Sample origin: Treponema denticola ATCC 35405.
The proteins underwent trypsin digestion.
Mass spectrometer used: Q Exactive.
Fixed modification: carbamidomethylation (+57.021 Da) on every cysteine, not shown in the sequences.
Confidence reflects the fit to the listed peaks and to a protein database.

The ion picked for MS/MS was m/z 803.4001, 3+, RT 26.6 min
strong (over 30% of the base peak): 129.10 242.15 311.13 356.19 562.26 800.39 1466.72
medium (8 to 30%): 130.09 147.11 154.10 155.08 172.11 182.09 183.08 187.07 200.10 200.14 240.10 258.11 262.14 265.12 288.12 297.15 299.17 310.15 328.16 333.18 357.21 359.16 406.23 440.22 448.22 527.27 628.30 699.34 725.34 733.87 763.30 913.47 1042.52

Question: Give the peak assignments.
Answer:
y1 +K 147.11
y2 +D 262.14
y3 +A 333.18
y6 +TGH 628.30
y7 +A 699.34
y8 +T 800.39
y9 +L 913.47
y10 +E 1042.52
y14 1466.72
y14²⁺ 733.87
b2 +QA 200.10
b3 +Q 328.16
y1-H2O 129.10
y1-NH3 130.09
b2-H2O 182.09
b2-NH3 183.08
b3-H2O 310.15
b3-NH3 311.13
a2 172.11
int(GE) 187.07
int(AK) 200.14
int(QE-H2O) 240.10
int(QE) 258.11
int(TGE) 288.12
int(PAQ) 297.15
int(TGEA) 359.16

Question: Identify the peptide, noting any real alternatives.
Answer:
#1 QAQQTGEAKPAQQELTATGHADK 0.99

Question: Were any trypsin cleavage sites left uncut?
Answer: Missed sites: 0.

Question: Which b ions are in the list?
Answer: b2 and b3.

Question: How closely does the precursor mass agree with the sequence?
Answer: Theoretical m/z = 803.3982, thus error = +2.4 ppm.

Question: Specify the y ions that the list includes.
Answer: y1, y2, y3, y6, y7, y8, y9, y10 and y14.